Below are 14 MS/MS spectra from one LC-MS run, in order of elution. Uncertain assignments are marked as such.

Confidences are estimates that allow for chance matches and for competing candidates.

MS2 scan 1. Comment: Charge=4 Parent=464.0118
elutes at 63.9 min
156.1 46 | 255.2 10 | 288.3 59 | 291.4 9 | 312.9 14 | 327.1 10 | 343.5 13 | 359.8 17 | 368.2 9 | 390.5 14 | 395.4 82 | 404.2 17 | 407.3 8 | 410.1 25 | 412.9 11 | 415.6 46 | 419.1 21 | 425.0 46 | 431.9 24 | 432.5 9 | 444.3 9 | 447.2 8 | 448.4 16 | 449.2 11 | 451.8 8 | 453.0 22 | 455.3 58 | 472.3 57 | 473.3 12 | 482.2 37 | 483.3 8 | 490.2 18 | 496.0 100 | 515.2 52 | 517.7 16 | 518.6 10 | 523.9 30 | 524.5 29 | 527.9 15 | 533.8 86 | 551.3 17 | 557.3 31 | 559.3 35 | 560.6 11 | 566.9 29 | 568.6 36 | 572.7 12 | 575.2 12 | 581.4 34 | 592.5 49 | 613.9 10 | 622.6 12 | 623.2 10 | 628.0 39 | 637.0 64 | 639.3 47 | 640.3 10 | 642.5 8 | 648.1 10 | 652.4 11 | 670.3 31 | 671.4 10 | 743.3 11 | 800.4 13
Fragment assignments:
- 496.0: b11^3
- 533.8: b12^3
- 637.0: b9^2
- 472.3: b2
- 592.5: y10^2
- 156.1: y1
- 425.0: b9^3
- 482.2: y4
- 568.6: b8^2
- 581.4: y5
- 670.3: b4
- 523.9: y9^2
- 404.2: b5^2
- 359.8: y6^2
- 517.7: b7^2
- 800.4: b12^2
- 473.3: b2 isotope
- 652.4: b4-18
- 743.3: b11^2
- 255.2: y2
- 671.4: b4 isotope
- 368.2: y3
- 291.4: y5^2
- 444.3: a2
- 483.3: y4 isotope
- 642.5: a4
Ranked matches:
  [+229.1629]-LEPTHQVTHVNLVH, 0.99
Elemental formula: C80[13C]4H134N23[15N]O23
Calculated mass: 1852.0158 Da
Backbone bonds with an ion: 10 of 13
From protein: Kinesin-like protein (PAPYR_8701, A0ABQ8UFJ9)
Protein's organism: Paratrimastix pyriformis

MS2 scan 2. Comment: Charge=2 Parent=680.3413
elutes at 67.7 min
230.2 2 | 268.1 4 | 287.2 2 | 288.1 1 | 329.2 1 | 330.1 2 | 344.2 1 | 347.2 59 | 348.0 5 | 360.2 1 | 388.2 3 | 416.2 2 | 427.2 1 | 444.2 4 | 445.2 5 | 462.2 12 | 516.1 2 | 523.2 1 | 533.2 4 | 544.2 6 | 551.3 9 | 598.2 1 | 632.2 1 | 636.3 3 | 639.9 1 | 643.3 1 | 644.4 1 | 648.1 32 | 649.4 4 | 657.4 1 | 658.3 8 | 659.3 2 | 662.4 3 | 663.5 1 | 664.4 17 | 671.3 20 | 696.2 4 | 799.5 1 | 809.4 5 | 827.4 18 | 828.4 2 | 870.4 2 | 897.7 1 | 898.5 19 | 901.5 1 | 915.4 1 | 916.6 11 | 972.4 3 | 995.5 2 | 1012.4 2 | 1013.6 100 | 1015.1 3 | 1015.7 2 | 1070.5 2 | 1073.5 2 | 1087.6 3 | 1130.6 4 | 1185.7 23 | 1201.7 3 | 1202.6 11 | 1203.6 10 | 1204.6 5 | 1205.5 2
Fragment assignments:
- 1013.6: b7
- 347.2: y3
- 1185.7: b9
- 671.3: precursor-18^2
- 898.5: b6
- 827.4: b5
- 664.4: b4
- 462.2: y4
- 551.3: b3
- 445.2: y4-17
- 696.2: y6
- 444.2: y4-18
- 636.3: a4
- 972.4: y8
- 388.2: b2
- 1073.5: y9
- 1070.5: b8
- 330.1: y3-17
- 516.1: y5-17
- 828.4: b5 isotope
Ranked matches:
  [+229.1629]-GTYIYAN[+0.9840]GDR, 0.99
Elemental formula: C57[13C]4H91N14[15N]O20
Calculated mass: 1358.6669 Da
Backbone bonds with an ion: 9 of 9
From protein: Phosphatidylinositol-4-phosphate 5-kinase (PAPYR_4355, A0ABQ8UMC9)
Protein's organism: Paratrimastix pyriformis

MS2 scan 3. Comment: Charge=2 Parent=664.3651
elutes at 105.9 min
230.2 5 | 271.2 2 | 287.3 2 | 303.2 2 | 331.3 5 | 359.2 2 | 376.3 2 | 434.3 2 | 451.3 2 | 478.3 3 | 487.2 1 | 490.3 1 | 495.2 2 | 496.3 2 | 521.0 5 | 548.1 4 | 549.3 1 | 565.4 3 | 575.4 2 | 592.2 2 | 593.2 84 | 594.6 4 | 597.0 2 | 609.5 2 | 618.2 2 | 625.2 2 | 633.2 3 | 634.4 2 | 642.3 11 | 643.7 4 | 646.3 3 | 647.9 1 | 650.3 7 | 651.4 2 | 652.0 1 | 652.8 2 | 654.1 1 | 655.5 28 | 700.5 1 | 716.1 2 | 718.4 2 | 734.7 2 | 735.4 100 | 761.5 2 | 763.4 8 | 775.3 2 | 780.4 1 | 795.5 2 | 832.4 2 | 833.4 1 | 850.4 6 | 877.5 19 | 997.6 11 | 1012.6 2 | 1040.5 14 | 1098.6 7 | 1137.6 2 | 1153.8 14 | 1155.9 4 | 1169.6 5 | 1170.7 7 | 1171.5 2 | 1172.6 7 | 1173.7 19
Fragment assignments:
- 735.4: y6
- 593.2: b3
- 655.5: precursor-18^2
- 877.5: b6
- 1040.5: b7
- 1153.8: b8
- 997.6: y8
- 763.4: b5
- 650.3: b4
- 850.4: y7
- 331.3: b1
- 478.3: b2
- 303.2: a1
- 271.2: y2-17
- 451.3: y3
- 434.3: y3-17
- 651.4: b4 isotope
Ranked matches:
  [+229.1629]-TFDGLNYLR, 0.99
Elemental formula: C58[13C]4H95N14[15N]O17
Calculated mass: 1326.7135 Da
Backbone bonds with an ion: 8 of 8
From protein: 40S ribosomal protein S10 (PAPYR_6032, A0ABQ8UG20)
Protein's organism: Paratrimastix pyriformis

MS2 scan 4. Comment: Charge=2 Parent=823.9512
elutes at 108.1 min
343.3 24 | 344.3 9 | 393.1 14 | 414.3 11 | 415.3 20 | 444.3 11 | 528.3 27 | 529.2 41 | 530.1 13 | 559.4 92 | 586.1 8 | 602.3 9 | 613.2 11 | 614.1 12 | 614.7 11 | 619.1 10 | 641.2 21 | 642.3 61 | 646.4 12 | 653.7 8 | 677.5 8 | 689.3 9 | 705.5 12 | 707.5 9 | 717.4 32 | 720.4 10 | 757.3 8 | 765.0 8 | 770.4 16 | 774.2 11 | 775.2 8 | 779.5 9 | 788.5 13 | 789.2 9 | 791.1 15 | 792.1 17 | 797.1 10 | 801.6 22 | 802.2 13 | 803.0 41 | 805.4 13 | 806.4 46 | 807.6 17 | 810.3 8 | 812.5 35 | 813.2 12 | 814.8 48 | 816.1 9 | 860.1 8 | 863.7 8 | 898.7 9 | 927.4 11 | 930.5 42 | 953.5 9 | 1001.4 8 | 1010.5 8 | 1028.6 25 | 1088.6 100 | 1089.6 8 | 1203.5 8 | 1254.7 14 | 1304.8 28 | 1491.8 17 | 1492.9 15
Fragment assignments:
- 1088.6: y10
- 559.4: b3
- 814.8: precursor-18^2
- 930.5: y8
- 717.4: b5
- 1304.8: y12
- 1028.6: b8
- 343.3: b1
- 1254.7: b10
- 646.4: b4
- 444.3: b2
- 720.4: y6
- 602.3: y11^2 or y5-17
- 1203.5: y11
- 1001.4: y9
- 1010.5: b8-18
- 1089.6: y10 isotope
Ranked matches:
  [+229.1629]-LTDSAPITPEAFR, 0.99
Elemental formula: C71[13C]4H120N17[15N]O23
Calculated mass: 1645.8878 Da
Backbone bonds with an ion: 8 of 12
From protein: Uncharacterized protein (PAPYR_10654, A0ABQ8U5H4)
Protein's organism: Paratrimastix pyriformis

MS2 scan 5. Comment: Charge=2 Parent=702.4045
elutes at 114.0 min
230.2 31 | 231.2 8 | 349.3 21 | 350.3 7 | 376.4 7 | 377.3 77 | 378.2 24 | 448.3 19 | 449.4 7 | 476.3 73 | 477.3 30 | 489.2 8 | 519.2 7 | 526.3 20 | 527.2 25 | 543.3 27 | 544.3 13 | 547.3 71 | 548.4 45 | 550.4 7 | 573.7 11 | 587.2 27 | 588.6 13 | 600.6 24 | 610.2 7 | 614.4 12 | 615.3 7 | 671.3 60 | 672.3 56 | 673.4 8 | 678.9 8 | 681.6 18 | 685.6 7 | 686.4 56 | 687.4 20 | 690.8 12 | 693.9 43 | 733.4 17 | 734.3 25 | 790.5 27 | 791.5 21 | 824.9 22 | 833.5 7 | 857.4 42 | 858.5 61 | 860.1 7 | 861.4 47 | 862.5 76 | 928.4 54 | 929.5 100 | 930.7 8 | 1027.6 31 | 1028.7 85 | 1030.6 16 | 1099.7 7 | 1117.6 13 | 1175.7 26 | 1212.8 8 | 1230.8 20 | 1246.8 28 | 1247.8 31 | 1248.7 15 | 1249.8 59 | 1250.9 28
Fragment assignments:
- 377.3: b1
- 476.3: b2
- 547.3: b3
- 671.3: y7
- 928.4: y9
- 861.4: b6
- 857.4: y8
- 1027.6: y10
- 477.3: b2 isotope
- 543.3: y5
- 790.5: b5
- 378.2: b1 isotope
- 349.3: a1
- 526.3: y5-17
- 448.3: a2
- 733.4: b4
- 614.4: y6
- 833.5: a6
- 519.2: a3
Ranked matches:
  [+229.1629]-FVAWGAPASLR, 0.99
Elemental formula: C64[13C]4H103N16[15N]O15
Calculated mass: 1402.7924 Da
Backbone bonds with an ion: 6 of 10
From protein: NADH-dependent butanol dehydrogenase A (PAPYR_276, A0ABQ8UVA6)
Protein's organism: Paratrimastix pyriformis

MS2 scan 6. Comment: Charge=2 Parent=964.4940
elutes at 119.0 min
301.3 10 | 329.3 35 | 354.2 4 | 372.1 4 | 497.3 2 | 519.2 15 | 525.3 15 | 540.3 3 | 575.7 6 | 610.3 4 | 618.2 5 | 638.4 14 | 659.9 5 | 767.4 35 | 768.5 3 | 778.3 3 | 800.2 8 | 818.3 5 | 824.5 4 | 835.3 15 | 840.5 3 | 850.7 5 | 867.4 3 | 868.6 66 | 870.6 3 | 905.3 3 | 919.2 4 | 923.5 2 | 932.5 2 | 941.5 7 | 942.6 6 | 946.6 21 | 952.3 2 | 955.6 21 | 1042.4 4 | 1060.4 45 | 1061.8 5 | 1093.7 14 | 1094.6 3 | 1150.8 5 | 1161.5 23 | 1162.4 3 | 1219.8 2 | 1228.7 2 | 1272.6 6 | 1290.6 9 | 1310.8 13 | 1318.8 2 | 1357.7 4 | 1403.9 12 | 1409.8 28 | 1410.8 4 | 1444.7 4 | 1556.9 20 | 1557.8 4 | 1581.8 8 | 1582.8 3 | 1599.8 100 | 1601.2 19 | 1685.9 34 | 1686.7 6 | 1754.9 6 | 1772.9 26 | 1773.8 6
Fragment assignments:
- 1599.8: y14
- 868.6: b6
- 1060.4: y9
- 767.4: b5
- 329.3: b1
- 1685.9: b13
- 1409.8: b11
- 1772.9: b14
- 1161.5: y10
- 955.6: precursor-18^2
- 1556.9: b12
- 835.3: y7
- 525.3: b3
- 519.2: y4
- 1093.7: b8
- 638.4: b4
- 1310.8: b10
- 301.3: a1
- 1290.6: y11
- 1581.8: y14-18
- 1686.7: b13 isotope
- 1754.9: b14-18
- 1773.8: b14 isotope
- 1272.6: y11-18
- 1150.8: b9
- 618.2: y5
- 850.7: b6-18
- 372.1: y3
- 354.2: y3-18
- 1557.8: b12 isotope
- 1410.8: b11 isotope
- 1042.4: y9-18
- 1162.4: y10 isotope
- 840.5: a6
- 778.3: y6
- 1094.6: b8 isotope
- 768.5: b5 isotope
- 497.3: a3
Ranked matches:
  [+229.1629]-VPVLETPQGC[+57.0215]VFESH, 0.99
Elemental formula: C83[13C]4H135N20[15N]O26S
Calculated mass: 1926.9712 Da
Backbone bonds with an ion: 12 of 14
From protein: DNA helicase (PAPYR_5678, A0ABQ8ULA4)
Protein's organism: Paratrimastix pyriformis

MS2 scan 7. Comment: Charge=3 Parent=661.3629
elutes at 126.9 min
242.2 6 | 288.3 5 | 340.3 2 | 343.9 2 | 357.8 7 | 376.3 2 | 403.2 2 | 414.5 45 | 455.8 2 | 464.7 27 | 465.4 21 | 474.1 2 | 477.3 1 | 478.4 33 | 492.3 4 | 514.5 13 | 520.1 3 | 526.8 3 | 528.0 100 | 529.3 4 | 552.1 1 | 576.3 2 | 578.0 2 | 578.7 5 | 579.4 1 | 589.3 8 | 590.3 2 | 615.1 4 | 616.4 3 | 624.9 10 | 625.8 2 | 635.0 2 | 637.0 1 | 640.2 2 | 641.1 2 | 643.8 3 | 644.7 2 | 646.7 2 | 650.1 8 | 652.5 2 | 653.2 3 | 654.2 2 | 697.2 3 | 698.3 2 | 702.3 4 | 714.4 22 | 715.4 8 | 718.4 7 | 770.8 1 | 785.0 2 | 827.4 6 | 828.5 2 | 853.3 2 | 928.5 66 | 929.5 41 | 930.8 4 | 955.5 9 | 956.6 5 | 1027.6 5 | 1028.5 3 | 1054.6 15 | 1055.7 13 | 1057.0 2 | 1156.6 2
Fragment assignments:
- 528.0: b8^2
- 928.5: y8
- 414.5: b6^2
- 929.5: y8 isotope
- 478.4: b7^2
- 464.7: y8^2
- 714.4: b5
- 1054.6: b8
- 514.5: y9^2
- 955.5: b7
- 715.4: b5 isotope
- 589.3: y5
- 827.4: b6
- 1027.6: y9
- 956.6: b7 isotope
- 288.3: y2
- 702.3: y6
- 1028.5: y9 isotope
- 576.3: b9^2
- 635.0: y11^2
- 828.5: b6 isotope
- 403.2: y3
- 590.3: y5 isotope
Ranked matches:
  [+229.1629]-AAQDVLQVPELN[+0.9840]ADLR, 0.98
Elemental formula: C83[13C]4H145N22[15N]O29
Calculated mass: 1981.0683 Da
Backbone bonds with an ion: 9 of 15
From protein: Pyruvate:ferredoxin oxidoreductase (PAPYR_12211, A0ABQ8U3W5)
Protein's organism: Paratrimastix pyriformis

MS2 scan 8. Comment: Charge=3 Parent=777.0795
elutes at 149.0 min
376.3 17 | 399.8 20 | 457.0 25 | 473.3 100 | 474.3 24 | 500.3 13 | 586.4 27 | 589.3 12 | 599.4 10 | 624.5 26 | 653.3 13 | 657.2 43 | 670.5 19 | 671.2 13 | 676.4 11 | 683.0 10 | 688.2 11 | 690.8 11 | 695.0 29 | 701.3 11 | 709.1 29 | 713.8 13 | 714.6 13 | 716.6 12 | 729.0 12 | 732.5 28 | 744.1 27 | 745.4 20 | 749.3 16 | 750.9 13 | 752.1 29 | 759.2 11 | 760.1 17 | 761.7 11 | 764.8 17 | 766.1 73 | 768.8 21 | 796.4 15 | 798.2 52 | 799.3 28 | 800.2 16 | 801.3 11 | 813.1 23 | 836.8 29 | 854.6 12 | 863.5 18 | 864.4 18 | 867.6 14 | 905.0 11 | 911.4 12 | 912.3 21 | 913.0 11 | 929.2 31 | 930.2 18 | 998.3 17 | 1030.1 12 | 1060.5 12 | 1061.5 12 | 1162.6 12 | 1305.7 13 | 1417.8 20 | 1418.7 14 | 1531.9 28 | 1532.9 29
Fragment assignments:
- 473.3: y2
- 798.2: y5
- 929.2: b16^2
- 1532.9: b13 isotope
- 1531.9: b13
- 799.3: y5 isotope
- 586.4: y3
- 457.0: y6^2
- 474.3: y2 isotope
- 1417.8: b12
- 399.8: y5^2
- 376.3: y1
- 1418.7: b12 isotope
- 653.3: b11^2
- 911.4: b8-18
- 1060.5: b9
- 701.3: y4 or y10^2
Ranked matches:
  VPYDIVLEMDEINPDLPK[+229.1629], 0.99
Elemental formula: C103[13C]4H170N21[15N]O33S
Calculated mass: 2328.2126 Da
Backbone bonds with an ion: 7 of 17
From protein: NAD(P) transhydrogenase, mitochondrial (PAPYR_8461, B0F474)
Protein's organism: Paratrimastix pyriformis

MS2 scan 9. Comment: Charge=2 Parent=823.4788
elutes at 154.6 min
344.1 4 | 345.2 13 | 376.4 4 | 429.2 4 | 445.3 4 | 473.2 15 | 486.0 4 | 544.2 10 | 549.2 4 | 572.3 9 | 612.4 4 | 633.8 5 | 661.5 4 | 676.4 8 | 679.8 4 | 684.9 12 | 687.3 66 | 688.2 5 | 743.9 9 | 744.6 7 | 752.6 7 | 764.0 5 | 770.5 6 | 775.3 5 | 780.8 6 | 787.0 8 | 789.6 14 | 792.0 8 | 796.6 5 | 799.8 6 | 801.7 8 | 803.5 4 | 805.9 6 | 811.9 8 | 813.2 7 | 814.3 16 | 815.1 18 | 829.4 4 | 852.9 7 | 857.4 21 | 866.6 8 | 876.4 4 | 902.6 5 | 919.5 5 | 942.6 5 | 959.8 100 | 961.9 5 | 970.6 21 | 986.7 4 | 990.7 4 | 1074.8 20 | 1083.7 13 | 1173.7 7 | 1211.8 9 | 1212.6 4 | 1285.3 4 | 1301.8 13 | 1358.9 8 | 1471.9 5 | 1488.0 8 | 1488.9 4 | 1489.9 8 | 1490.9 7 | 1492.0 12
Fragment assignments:
- 959.8: y8
- 687.3: b4
- 857.4: b6
- 970.6: b7
- 1074.8: y9
- 814.3: precursor-18^2
- 473.2: b2
- 789.6: y6
- 1301.8: y11
- 1083.7: b8
- 345.2: b1
- 544.2: a3
- 572.3: b3
- 1211.8: b9
- 676.4: y5
- 1358.9: b10
- 744.6: b5
- 1173.7: y10
- 902.6: y7
- 1471.9: b11
- 688.2: b4 isotope
- 445.3: a2
Ranked matches:
  [+229.1629]-DQVN[+0.9840]GIILQFIR, 0.99
Elemental formula: C72[13C]4H125N18[15N]O21
Calculated mass: 1644.9402 Da
Backbone bonds with an ion: 11 of 11
From protein: Cullin 1 (PAPYR_2292, A0ABQ8UQZ9)
Protein's organism: Paratrimastix pyriformis

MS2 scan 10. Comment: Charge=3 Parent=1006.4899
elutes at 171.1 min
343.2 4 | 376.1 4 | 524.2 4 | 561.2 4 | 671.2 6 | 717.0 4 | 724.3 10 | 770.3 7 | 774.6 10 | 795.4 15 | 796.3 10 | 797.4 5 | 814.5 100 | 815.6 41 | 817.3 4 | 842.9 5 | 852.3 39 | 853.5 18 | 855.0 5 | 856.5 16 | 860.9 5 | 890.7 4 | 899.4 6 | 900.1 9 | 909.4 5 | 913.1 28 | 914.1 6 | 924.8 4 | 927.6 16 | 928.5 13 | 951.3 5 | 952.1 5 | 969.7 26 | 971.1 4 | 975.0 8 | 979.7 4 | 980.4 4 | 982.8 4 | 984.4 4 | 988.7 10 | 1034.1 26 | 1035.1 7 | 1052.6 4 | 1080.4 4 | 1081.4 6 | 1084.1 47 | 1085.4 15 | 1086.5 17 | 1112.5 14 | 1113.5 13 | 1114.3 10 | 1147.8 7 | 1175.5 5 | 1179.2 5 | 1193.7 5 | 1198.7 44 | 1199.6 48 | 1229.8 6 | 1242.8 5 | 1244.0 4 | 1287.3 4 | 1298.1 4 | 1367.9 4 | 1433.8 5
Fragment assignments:
- 852.3: y8
- 913.1: b13^2
- 1034.1: b15^2
- 969.7: b14^2
- 853.5: y8 isotope
- 856.5: b12^2
- 795.4: y7
- 1112.5: b17^2
- 724.3: y6
- 988.7: y17^2
- 796.3: y7 isotope
- 1147.8: b18^2
- 951.3: y9
- 1193.7: y11
- 1433.8: b10
- 1175.5: y11-18
- 561.2: y5
- 1080.4: y10
- 343.2: b1
Ranked matches:
  [+229.1629]-LEPDQTEEYVDYLLQ[+0.9840]VGAYDEAAR, 0.90
Elemental formula: C131[13C]4H202N29[15N]O48
Calculated mass: 3016.4392 Da
Backbone bonds with an ion: 11 of 23
From protein: Pre-mRNA-splicing factor SYF1 (PAPYR_5977, A0ABQ8ULS6)
Protein's organism: Paratrimastix pyriformis

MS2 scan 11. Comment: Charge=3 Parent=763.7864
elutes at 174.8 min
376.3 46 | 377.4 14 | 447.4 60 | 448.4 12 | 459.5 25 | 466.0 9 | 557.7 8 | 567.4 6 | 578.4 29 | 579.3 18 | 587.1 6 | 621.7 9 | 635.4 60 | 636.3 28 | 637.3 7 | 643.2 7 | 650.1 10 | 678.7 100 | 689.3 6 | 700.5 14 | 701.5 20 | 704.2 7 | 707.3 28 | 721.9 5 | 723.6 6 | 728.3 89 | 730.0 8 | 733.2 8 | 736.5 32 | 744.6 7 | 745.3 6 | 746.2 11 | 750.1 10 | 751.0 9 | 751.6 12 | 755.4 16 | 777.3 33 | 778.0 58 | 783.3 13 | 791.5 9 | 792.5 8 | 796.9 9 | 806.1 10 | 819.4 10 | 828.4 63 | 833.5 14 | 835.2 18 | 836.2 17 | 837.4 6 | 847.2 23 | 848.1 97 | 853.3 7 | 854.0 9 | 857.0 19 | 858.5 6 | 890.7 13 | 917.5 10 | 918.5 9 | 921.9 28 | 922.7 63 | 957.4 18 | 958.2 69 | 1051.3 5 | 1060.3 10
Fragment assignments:
- 678.7: b11^2
- 728.3: b12^2
- 828.4: b14^2
- 447.4: y2
- 635.4: y4
- 778.0: b13^2
- 376.3: y1
- 736.5: y5
- 578.4: y3
- 636.3: y4 isotope
- 701.5: b5-18
- 857.0: b15^2
- 377.4: y1 isotope
- 833.5: b6
- 448.4: y2 isotope
- 917.5: y7-17
- 567.4: y9^2
Ranked matches:
  [+229.1629]-LAAFSNPILQAVVTGMAK[+229.1629], 0.90
Elemental formula: C99[13C]8H179N23[15N]2O27S
Calculated mass: 2288.3332 Da
Backbone bonds with an ion: 9 of 17
From protein: Importin subunit beta-1 (PAPYR_1451, A0ABQ8USY4)
Protein's organism: Paratrimastix pyriformis

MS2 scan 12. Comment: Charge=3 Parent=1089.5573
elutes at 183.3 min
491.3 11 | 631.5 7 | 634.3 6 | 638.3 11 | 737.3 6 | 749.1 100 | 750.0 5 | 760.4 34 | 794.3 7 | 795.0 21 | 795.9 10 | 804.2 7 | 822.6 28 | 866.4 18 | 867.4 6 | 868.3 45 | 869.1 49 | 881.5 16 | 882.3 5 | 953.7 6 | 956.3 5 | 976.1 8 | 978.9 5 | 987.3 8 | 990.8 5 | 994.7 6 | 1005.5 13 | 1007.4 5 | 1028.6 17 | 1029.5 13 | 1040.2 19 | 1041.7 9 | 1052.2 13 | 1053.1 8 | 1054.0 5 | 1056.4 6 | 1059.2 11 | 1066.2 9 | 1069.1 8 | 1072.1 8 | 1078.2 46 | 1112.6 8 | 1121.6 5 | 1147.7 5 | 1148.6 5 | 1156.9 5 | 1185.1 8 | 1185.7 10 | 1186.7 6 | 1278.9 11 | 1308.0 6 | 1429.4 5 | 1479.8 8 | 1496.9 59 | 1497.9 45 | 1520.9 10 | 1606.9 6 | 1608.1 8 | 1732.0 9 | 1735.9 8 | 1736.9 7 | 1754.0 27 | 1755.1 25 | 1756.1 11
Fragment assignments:
- 749.1: y11^2
- 1496.9: y11
- 1497.9: y11 isotope
- 822.6: y12^2
- 866.4: y13^2
- 1028.6: y7
- 881.5: y6
- 1029.5: y7 isotope
- 491.3: y2
- 638.3: y3
- 1479.8: y11-17
- 794.3: y5
- 737.3: y4
- 1147.7: b8
- 882.3: y6 isotope
- 1148.6: b8 isotope
Ranked matches:
  [+229.1629]-ITWTAMDVM[+15.9949]QLSFPDQQFSGVFDK[+229.1629] with an M+1 precursor, 0.45
  [+229.1629]-ITWTAM[+15.9949]DVMQLSFPDQQFSGVFDK[+229.1629] with an M+1 precursor, 0.40
The site of the modification is ambiguous.
From protein: Methyltransferase type 11 domain-containing protein (PAPYR_6439, A0ABQ8UF84)
Protein's organism: Paratrimastix pyriformis

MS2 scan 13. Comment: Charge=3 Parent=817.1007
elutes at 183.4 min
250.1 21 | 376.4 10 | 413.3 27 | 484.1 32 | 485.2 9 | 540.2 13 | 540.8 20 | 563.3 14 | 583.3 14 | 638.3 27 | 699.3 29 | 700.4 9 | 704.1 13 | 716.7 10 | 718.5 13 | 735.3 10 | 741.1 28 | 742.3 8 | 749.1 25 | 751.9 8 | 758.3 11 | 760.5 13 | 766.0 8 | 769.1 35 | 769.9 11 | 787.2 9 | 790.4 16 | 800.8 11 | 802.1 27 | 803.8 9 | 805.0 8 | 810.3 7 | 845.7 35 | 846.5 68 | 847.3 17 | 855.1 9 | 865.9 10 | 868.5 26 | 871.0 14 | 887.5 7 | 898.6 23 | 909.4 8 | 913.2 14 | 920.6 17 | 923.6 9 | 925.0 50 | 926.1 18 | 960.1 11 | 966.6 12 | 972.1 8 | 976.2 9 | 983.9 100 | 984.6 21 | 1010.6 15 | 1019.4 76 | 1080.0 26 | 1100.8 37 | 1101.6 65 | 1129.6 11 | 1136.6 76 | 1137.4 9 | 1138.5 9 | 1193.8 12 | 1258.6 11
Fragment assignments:
- 983.9: b18^2
- 1019.4: b19^2
- 925.0: b17-18^2
- 1100.8: b20^2
- 769.1: b13^2
- 484.1: y4
- 699.3: b5
- 741.1: y7
- 413.3: y3
- 898.6: b16^2
- 250.1: y2
- 583.3: y5
- 913.2: y9
- 718.5: b12^2
- 966.6: b8
- 1129.6: y11
- 485.2: y4 isotope
- 855.1: b15^2
- 700.4: b5 isotope
- 909.4: b7
- 742.3: y7 isotope
- 810.3: b14-18^2
Ranked matches:
  [+229.1629]-IGGLEPLGLLQDTTASAVAYAC[+57.0215], 0.90
Elemental formula: C105[13C]4H178N25[15N]O35S
Calculated mass: 2448.2773 Da
Backbone bonds with an ion: 12 of 21
From protein: Heat shock 70 kDa protein 14 (PAPYR_6858, A0ABQ8UEE5)
Protein's organism: Paratrimastix pyriformis

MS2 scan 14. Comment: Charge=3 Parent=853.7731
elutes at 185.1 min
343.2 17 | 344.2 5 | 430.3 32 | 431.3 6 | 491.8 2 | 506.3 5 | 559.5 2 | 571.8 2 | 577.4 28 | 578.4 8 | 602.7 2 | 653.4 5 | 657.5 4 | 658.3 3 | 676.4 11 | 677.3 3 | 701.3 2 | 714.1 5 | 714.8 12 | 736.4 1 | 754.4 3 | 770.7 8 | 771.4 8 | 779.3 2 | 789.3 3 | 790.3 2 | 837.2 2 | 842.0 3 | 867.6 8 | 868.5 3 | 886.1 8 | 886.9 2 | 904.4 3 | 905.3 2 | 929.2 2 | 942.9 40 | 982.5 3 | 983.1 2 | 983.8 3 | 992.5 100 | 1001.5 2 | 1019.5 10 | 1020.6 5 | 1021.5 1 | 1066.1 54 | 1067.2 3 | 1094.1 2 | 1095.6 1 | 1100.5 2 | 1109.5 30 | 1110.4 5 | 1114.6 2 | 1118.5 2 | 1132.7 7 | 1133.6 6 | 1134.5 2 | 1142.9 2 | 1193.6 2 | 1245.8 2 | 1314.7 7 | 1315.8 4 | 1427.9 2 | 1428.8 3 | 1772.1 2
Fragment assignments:
- 942.9: b14^2
- 430.3: y4
- 1109.5: b17^2
- 577.4: y5
- 343.2: y3
- 714.8: b10^2
- 676.4: y6
- 1019.5: y9
- 886.1: b13^2
- 867.6: b5
- 578.4: y5 isotope
- 1314.7: b9
- 1132.7: y10
- 431.3: y4 isotope
- 1133.6: y10 isotope
- 653.4: b3
- 1020.6: y9 isotope
- 506.3: b2
- 1315.8: b9 isotope
- 982.5: b6
- 868.5: b5 isotope
- 677.3: y6 isotope
- 904.4: y8
- 754.4: b4
- 789.3: y14^2
- 1245.8: y11
Ranked matches:
  [+229.1629]-YLFTLDC[+57.0215]GDIIN[+0.9840]DLVFSPAR, 0.95
Elemental formula: C114[13C]4H180N25[15N]O35S
Calculated mass: 2558.2930 Da
Backbone bonds with an ion: 14 of 19
From protein: Guanine nucleotide-binding protein (PAPYR_234, A0ABQ8UVT2)
Protein's organism: Paratrimastix pyriformis

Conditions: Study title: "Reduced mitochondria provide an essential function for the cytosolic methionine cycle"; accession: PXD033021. Material from Paratrimastix pyriformis was analysed. The sample: material: cells; tmt channels: differential centrifugation subcellular fractions (LOPIT). The enzyme used for digestion was trypsin. The measurements used Orbitrap Fusion as the mass spectrometer and CID for fragmentation. Low-resolution MS/MS; allow 0.5 m/z on fragment masses.